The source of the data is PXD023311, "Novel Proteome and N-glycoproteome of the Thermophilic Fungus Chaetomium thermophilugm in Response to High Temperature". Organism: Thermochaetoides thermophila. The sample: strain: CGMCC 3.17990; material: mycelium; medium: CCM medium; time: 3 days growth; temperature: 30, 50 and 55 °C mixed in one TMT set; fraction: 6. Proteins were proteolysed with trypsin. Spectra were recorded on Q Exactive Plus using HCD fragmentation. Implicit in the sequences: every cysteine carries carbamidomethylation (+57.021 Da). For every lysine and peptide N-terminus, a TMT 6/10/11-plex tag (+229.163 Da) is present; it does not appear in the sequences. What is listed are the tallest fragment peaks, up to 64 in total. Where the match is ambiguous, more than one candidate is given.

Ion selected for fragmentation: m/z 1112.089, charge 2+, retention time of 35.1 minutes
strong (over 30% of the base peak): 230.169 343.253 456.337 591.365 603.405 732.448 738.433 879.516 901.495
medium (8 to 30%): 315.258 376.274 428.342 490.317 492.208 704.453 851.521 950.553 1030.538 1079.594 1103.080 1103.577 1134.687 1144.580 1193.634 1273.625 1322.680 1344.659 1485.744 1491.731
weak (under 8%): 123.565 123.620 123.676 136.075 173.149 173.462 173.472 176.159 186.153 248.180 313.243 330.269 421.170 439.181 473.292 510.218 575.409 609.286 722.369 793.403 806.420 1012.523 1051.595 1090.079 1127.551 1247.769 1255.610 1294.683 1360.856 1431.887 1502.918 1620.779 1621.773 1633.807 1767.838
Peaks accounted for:
- y_1, 376.274
- y_2, 490.317
- y_3, 591.365
- y_4, 738.433
- y_5, 901.495
- y_6, 1030.538
- y_7, 1144.580
- y_8, 1273.625
- y_9, 1344.659
- y_10, 1491.731
- y_11, 1620.779
- y_12, 1767.838
- b_1, 343.253
- b_2, 456.337
- b_3, 603.405
- b_4, 732.448
- b_5, 879.516
- b_6, 950.553
- b_7, 1079.594
- b_8, 1193.634
- b_9, 1322.680
- b_10, 1485.744
- y_2-NH3, 473.292
- y_6-H2O, 1012.523
- y_7-NH3, 1127.551
- y_8-H2O, 1255.610
- a_1, 315.258
- a_2, 428.342
- a_3, 575.409
- a_4, 704.453
- a_5, 851.521
- a_7, 1051.595
- a_9, 1294.683
- precursor-H2O++, 1103.080
- precursor-NH3++, 1103.577
- immonium Y, 136.075
- intact tag, 230.169
- y_11 isotope, 1621.773
Call: LIFEFAENEYFTNK
Match probability: 0.99
PTMs: only the fixed ones | Monoisotopic mass: 2222.1665 Da | Matched intensity: 86% | Cleavages seen: 13 of 13 | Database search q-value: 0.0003